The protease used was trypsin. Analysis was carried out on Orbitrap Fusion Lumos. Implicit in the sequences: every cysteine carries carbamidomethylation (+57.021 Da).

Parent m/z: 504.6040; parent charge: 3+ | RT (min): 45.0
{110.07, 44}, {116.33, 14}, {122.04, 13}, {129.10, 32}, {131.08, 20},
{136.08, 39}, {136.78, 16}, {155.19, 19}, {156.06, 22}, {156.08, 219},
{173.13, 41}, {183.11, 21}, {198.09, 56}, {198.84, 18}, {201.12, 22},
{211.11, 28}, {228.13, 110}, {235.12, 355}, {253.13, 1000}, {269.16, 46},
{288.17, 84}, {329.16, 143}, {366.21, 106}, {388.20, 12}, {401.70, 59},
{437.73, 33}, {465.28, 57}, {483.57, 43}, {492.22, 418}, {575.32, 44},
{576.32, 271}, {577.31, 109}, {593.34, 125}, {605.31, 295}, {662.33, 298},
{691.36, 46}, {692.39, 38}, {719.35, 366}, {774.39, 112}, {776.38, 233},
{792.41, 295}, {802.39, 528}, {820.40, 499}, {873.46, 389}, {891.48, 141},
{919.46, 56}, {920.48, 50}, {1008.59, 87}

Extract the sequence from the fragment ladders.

The precursor is at m/z 504.6040, its charge is 3+, and its neutral mass is 1510.790 Da.

Start at 19.018 (water plus a proton) and follow the y series from the C-terminus:
y1 156.08: +137.06 = H
y2 253.13: +97.05 = P
y3 366.21: +113.08 = L/I
y4 465.28: +99.07 = V
y5 593.34: +128.06 = Q
Whole peptide (MH+) minus the last y ion: 918.46 = a gap of unknown composition

In the b series, reading runs from the N-terminus and begins at a proton (1.007):
b(n) 329.16: +328.15 = a gap of unknown composition
b(n) 492.22: +163.06 = Y
b(n) 605.31: +113.09 = L/I
b(n) 662.33: +57.02 = G
b(n) 719.35: +57.02 = G
b(n) 820.40: +101.05 = T
b(n) 919.46: +99.06 = V

Sequence with mass gaps: [gap 328.15]YLGGTVQVLPH. L = Leu or Ile.

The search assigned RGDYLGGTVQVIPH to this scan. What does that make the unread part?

- RGD: calculated 328.150, observed 328.15
Peptide mass: 1510.789 Da (calculated).

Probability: 99%
Peak labels: immonium H at 110.07, immonium Y at 136.08, y1+ at 156.08, int(TV-CO) at 173.13, int(TV-H2O) at 183.11, int(TV) at 201.12, int(VQ) at 228.13, y2-H2O+ at 235.12, y2+ at 253.13, b3+ at 329.16, y3+ at 366.21, b8-H2O++ at 401.70, y4+ at 465.28, b4+ at 492.22, y5-NH3+ at 576.32, a5+ at 577.31, y5+ at 593.34, b5+ at 605.31, b6+ at 662.33, a7+ at 691.36, b7+ at 719.35, a8+ at 792.41, b8-H2O+ at 802.39, b8+ at 820.40, a9+ at 891.48, b9+ at 919.46